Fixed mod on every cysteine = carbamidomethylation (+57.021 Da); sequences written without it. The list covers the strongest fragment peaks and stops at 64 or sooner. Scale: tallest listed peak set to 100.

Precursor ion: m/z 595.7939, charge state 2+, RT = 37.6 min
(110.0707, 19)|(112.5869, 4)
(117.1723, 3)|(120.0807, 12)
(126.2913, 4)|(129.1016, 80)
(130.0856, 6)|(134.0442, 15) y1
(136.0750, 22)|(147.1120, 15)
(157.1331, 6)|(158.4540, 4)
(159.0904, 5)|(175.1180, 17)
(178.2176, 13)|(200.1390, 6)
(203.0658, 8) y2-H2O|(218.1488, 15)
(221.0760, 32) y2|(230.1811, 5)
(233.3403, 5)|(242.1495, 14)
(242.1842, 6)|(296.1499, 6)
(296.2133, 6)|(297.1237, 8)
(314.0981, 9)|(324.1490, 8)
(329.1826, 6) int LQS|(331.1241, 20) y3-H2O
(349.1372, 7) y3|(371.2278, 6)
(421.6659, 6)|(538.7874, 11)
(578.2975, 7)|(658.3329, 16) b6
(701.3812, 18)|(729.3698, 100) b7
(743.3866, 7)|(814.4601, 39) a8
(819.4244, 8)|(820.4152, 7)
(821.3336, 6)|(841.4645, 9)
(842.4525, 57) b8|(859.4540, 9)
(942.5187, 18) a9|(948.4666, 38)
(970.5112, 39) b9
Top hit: IREGMAALQSD
Confidence in the match: secure
Modified residues: none; Error: -2.4 ppm; Matched intensity: 45%; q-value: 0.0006; Termini: one end was not made by the enzyme; Residues whose order the peaks leave open: I1-A6

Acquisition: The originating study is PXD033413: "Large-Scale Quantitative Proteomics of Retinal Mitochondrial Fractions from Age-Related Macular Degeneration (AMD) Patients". Sample species: Homo sapiens. Experimental condition: material: retinal pigment epithelium, organelle-enriched fraction; clinical group: early AMD (Minnesota Grading System stage 2). Proteins were cut into peptides with trypsin. The spectra were recorded on Orbitrap Fusion Lumos.